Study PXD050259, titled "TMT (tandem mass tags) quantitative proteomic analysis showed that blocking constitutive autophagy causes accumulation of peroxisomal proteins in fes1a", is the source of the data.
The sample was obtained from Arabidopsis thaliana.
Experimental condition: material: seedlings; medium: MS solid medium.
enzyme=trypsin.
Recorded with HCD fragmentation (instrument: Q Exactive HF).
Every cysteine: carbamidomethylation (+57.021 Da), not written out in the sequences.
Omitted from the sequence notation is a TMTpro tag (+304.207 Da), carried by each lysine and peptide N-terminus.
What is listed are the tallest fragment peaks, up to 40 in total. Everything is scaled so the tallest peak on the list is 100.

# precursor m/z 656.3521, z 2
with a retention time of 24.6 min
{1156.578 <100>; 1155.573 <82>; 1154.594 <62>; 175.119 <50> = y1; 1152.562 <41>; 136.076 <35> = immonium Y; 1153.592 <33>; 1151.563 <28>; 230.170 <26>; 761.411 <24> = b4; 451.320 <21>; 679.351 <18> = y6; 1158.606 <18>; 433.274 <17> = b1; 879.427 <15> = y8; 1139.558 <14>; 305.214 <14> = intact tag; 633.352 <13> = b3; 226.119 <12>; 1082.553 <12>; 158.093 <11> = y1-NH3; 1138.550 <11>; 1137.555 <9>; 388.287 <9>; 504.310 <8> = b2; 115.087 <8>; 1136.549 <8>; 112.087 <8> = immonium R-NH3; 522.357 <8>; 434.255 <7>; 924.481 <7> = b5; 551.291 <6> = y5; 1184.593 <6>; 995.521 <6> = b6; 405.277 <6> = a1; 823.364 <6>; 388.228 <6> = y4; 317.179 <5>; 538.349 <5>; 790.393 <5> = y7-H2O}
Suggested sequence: QAEQYAAAR
P(correct): 0.99
Mods: only the fixed ones
Backbone bonds with an ion: 7 of 8
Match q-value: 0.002
Residues whose order the peaks leave open: none